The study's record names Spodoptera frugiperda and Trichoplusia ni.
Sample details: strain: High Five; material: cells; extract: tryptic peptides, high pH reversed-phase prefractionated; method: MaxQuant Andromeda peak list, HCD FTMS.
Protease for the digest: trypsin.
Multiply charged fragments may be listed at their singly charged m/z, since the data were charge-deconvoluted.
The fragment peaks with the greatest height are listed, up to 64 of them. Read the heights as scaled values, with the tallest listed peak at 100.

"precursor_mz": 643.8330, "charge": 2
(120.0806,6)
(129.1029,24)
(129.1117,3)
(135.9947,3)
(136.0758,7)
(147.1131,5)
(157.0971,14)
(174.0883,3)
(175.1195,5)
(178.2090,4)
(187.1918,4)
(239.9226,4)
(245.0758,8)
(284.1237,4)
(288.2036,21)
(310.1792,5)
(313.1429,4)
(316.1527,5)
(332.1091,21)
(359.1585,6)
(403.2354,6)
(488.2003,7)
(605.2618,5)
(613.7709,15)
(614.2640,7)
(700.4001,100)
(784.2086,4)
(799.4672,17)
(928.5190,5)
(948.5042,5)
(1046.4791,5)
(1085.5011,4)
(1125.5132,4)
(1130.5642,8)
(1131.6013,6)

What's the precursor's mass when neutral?
Result 1285.651 Da; calc: (m/z − 1.00728) × 2.

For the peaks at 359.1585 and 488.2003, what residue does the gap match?
The separation is 129.0418, consistent with glutamate (E) at residue mass 129.0426.

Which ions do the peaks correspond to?
y1 at 175.1195, y2 at 288.2036, y3 at 403.2354, y6 at 700.4001, y7 at 799.4672, y8 at 928.5190, y10 at 1130.5642, b1 at 157.0971, b3 at 359.1585, b4 at 488.2003, a1 at 129.1029, int. DE at 245.0758, int. TVD at 316.1527, int. SDE at 332.1091

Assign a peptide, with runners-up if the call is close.
(carb)-LSDEVPTVDLR
ID confidence: 0.90

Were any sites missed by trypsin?
None were missed.

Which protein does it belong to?
Extended synaptotagmin-2-A isoform X1 (LOC113492714, A0A7E5VCV0, Trichoplusia ni), residues 285 to 295.

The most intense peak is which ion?
The peak at m/z 700.4001 is assigned to y6, which represents the last 6 residues (PTVDLR), charge 1+.